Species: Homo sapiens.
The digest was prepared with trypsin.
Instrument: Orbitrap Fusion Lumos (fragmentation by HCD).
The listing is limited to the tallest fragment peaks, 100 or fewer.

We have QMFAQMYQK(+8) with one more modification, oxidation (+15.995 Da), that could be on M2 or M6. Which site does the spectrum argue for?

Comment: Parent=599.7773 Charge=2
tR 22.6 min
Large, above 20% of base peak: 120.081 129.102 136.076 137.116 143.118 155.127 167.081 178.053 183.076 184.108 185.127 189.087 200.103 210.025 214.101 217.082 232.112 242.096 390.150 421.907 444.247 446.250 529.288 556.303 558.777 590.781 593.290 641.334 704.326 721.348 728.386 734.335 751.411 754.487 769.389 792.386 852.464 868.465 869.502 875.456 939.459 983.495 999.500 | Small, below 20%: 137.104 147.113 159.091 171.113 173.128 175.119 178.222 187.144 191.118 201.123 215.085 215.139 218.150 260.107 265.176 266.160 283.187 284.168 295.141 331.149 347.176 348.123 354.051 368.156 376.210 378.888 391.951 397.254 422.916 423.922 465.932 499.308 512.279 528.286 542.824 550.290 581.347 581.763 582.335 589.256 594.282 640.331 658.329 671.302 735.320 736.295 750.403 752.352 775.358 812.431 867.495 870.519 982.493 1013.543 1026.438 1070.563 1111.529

The modification is located at M6, i.e. QMFAQM(ox)YQK(+8). The assignment to M6 agrees with y4 at 593.290, y6 at 792.386 and y7 at 939.459, while the assignment to M2 does not.

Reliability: 99%
Peaks accounted for: imm. F (120.081) | imm. Y (136.076) | y1-H2O (137.116) | y1 (155.127) | a2 (232.112) | b2-H2O (242.096) | b2 (260.107) | y2-H2O (265.176) | y2-NH3 (266.160) | y2 (283.187) | int FAQ (347.176) | b3-NH3 (390.150) | y3 (446.250) | y4-CH4SO (529.288) | b5-NH3 (589.256) | prec-H2O^2+ (590.781) | y4 (593.290) | y5-NH3 (704.326) | y5 (721.348) | y6-CH4SO (728.386) | b6-NH3 (736.295) | y6-NH3 (775.358) | y6 (792.386) | y7-CH4SO (875.456) | y7 (939.459) | b8-H2O (1026.438)